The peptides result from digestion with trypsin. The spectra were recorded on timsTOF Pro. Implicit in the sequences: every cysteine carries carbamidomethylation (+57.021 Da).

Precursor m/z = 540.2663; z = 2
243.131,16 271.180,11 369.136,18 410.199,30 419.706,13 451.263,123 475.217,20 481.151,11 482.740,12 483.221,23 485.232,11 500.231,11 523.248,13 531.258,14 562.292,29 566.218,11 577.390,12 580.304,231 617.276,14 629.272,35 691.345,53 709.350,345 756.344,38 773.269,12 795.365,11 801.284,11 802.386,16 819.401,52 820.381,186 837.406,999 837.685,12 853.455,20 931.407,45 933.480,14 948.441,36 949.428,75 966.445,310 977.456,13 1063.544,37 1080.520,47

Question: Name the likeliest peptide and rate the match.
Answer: LEQEEYLR [99%]

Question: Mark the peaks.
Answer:
| m/z | ion |
|---|---|
| 451.26 | y3 |
| 580.30 | y4 |
| 709.35 | y5 |
| 837.41 | y6 |
| 966.45 | y7 |
| 243.13 | b2 |
| 500.23 | b4 |
| 629.27 | b5 |
| 562.29 | y4-H2O |
| 820.38 | y6-NH3 |
| 410.20 | y6-H2O++ |
| 948.44 | y7-H2O |
| 475.22 | y7-NH3++ |
| 531.26 | p-H2O++ |

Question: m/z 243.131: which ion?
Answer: The annotation at m/z 243.131 is b2, which stands for the first 2 residues (LE), charge 1+.

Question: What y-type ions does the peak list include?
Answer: y3, y4, y5, y6 and y7.

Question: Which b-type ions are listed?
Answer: b2, b4 and b5.

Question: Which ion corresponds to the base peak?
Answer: m/z 837.406 is assigned as y6, that is, the last 6 residues (QEEYLR), charge 1+.